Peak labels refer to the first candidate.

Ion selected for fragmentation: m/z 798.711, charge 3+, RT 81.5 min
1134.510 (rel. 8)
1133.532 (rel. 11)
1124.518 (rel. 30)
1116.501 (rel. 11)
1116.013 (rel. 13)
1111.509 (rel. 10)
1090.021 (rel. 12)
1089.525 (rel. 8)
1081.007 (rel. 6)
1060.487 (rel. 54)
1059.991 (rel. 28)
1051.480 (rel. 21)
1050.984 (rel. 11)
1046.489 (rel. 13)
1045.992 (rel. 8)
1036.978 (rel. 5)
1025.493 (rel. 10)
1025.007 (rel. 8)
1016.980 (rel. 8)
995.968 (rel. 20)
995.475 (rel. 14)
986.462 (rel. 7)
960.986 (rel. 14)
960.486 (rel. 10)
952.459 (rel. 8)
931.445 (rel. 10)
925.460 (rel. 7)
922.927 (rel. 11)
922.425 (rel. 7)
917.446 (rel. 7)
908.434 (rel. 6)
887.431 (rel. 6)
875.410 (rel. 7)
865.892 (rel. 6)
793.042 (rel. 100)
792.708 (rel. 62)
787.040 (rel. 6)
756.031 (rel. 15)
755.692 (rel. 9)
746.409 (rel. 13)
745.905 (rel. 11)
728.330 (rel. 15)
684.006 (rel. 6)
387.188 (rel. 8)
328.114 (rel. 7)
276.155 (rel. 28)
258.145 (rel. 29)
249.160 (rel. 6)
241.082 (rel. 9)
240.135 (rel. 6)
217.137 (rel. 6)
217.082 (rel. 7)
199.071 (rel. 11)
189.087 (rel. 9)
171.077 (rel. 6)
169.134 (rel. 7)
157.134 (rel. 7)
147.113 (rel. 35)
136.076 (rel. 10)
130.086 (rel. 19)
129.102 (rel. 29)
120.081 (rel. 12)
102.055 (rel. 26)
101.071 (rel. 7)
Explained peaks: 147.11: y1 +K; 276.16: y2 +E; 745.91: y12++; 960.49: y16++; 1025.01: y17++ +E; 1089.53: y18++ +E; 217.08: b2 +ES; 931.45: b16++; 995.48: b17++ +Q; 1059.99: b18++ +E; 1124.52: b19++ +E; 129.10: y1-H2O; 130.09: y1-NH3; 258.15: y2-H2O; 387.19: y3-H2O; 1081.01: y18-NH3++; 199.07: b2-H2O; 328.11: b3-H2O; 865.89: b15-H2O++; 922.43: b16-H2O++; 922.93: b16-NH3++; 986.46: b17-H2O++; 1050.98: b18-H2O++; 1051.48: b18-NH3++; 1116.01: b19-NH3++; 102.06: a1; 189.09: a2; 792.71: p-H2O+++; 793.04: p-NH3+++; 101.07: immonium Q; 120.08: immonium F; 746.41: y12++ isotope; 960.99: y16++ isotope; 995.97: b17++ isotope; 1060.49: b18++ isotope; 1090.02: y18++ isotope
Plausible peptides:
1) ESEEANEDLRRSFNALQEEK, probability 90%
Elemental formula: C98H156N30O40
Calculated mass: 2393.1095 Da
Explained intensity: 75%
Bonds covered: 8 of 19
Protein: Golgin subfamily B member 1 (GOLGB1, Q14789)
Residues: 2578-2597

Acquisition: The analysed material came from Homo sapiens. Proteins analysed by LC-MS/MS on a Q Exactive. Sample details: method: Q Exactive, LC-MS/MS. The enzyme used for digestion was trypsin. Fragmentation = HCD.